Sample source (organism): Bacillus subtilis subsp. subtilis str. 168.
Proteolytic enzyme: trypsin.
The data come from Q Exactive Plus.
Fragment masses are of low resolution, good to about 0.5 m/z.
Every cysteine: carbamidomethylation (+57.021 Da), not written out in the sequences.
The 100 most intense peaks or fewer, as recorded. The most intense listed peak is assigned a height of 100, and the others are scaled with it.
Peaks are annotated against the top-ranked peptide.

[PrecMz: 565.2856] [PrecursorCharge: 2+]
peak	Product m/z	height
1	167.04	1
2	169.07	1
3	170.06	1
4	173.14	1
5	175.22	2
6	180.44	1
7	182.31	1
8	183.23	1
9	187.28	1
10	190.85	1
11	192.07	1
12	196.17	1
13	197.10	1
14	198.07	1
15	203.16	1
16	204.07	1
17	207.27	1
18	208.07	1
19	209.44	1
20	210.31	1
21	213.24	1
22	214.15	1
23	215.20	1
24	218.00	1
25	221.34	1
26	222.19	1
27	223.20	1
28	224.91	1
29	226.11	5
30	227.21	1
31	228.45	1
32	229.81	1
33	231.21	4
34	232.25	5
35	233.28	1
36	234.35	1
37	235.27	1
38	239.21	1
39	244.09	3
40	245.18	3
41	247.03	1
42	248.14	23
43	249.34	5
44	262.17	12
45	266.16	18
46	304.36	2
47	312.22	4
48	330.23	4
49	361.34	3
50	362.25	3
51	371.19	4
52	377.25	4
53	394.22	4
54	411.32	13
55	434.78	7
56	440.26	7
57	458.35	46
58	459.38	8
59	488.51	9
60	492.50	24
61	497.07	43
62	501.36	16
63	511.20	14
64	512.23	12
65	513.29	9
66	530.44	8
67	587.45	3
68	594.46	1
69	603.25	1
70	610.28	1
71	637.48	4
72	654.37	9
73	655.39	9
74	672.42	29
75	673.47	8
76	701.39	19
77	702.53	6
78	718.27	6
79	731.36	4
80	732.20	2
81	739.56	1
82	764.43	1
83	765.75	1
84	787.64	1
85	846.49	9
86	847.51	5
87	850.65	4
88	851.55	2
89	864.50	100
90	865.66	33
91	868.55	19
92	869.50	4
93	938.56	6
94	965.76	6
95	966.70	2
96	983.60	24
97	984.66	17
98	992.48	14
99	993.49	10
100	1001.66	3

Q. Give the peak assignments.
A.
y2 +DK 262.17
y3 +V 361.34
y4 +P 458.35
y5 +E 587.45
y6 +N 701.39
y7 +Y 864.50
y8 +K 992.48
y8++ 497.07
b2 +HK 266.16
b5 +YNE 672.42
b7 +PV 868.55
b8 +D 983.60
b8++ 492.50
y4-H2O 440.26
y7-H2O 846.49
b2-H2O 248.14
b3-H2O 411.32
b5-H2O 654.37
b5-NH3 655.39
y4 isotope 459.38
b5 isotope 673.47
y6 isotope 702.53
y7 isotope 865.66
b7 isotope 869.50
b8 isotope 984.66
y8 isotope 993.49

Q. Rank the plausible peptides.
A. HKYNEPVDK
P(correct): 0.99